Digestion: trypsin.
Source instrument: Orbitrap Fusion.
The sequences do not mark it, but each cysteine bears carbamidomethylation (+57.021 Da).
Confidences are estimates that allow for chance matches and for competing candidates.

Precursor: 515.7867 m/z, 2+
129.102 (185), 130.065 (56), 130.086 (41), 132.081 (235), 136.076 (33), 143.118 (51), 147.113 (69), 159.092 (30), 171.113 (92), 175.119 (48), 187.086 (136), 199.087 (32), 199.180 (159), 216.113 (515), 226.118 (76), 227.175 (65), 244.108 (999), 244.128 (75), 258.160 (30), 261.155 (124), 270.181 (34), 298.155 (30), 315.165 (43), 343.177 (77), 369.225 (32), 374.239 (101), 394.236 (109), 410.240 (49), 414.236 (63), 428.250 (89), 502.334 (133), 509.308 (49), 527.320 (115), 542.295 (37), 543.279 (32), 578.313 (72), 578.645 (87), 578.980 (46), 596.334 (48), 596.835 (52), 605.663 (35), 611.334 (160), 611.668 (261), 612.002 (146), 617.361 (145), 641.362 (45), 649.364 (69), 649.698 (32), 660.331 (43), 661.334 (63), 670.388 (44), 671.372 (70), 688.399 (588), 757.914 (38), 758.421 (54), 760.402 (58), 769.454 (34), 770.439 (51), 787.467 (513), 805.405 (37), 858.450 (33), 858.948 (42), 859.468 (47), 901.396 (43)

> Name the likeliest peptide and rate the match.
GWVADKLNK
Match probability: 99%
Not ruled out: nothing close

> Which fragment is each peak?
- 129.102: y1-H2O
- 130.086: y1-NH3
- 143.118: int. VA-CO
- 147.113: y1
- 159.092: imm(W)
- 171.113: int. VA
- 216.113: a2
- 244.108: b2
- 244.128: y2-NH3
- 261.155: y2
- 315.165: int. ADK
- 343.177: b3
- 374.239: y3
- 394.236: y7^2+
- 414.236: int. VADK
- 428.250: int. ADKL
- 502.334: y4
- 617.361: y5
- 670.388: y6-H2O
- 671.372: y6-NH3
- 688.399: y6
- 769.454: y7-H2O
- 770.439: y7-NH3
- 787.467: y7

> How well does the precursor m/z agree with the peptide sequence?
The calculated m/z is 515.7876, so the error is -1.8 ppm.

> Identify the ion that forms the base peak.
m/z 244.108 is labelled b2, which refers to the first 2 residues (GW), charge 1+.